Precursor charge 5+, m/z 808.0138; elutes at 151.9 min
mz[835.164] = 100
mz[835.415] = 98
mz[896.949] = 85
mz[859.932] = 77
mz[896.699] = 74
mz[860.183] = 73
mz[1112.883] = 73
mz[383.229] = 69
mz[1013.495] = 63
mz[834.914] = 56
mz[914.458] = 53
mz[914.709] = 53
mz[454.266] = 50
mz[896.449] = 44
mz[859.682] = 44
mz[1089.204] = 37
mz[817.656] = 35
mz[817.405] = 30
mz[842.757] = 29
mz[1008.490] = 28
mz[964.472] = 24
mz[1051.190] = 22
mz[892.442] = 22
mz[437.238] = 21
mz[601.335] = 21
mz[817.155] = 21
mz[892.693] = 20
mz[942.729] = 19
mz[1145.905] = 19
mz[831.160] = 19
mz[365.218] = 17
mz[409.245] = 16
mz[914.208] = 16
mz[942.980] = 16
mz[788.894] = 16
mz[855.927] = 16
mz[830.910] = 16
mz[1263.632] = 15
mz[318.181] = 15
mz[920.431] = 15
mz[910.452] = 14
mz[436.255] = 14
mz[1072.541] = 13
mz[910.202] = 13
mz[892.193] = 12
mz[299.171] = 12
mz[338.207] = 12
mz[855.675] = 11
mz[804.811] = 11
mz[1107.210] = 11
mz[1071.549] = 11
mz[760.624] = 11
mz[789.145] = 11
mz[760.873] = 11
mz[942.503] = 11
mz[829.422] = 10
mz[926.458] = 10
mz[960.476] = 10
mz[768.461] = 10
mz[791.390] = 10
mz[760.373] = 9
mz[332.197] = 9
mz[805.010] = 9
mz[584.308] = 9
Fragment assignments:
y6+ 791.390
y7+ 920.431
y17++ 1008.490
y18++ 1072.541
y22++ 1263.632
y22+++ 842.757
y24+++ 926.458
y25+++ 964.472
y26+++ 1013.495
y27+++ 1051.190
y28+++ 1089.204
y29+++ 1112.883
y30+++ 1145.905
b3+ 383.229
b4+ 454.266
b5+ 601.335
b3-H2O+ 365.218
b4-H2O+ 436.255
b4-NH3+ 437.238
b5-NH3+ 584.308
int NLA 299.171
int AFV 318.181
int LAF 332.197
Interpretation: [Acetyl]-LNLAFVANLFNNHPGLDKPEQIEGLESIEETREEK
Estimated confidence: 30%
Close rivals: other - 70%

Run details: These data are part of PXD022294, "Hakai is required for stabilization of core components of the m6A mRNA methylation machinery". organism=Drosophila melanogaster. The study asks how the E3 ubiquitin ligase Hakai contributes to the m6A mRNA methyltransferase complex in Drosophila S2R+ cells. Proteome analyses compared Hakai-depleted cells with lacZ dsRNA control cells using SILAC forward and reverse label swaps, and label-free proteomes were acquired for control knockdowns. The sample: strain: S2R+; material: cells; silac mix: Hakai knockdown (heavy) vs lacZ control knockdown (light), forward. The protein sample was treated with trypsin for digestion. Fragmentation was carried out by HCD, with Q Exactive Plus as the instrument.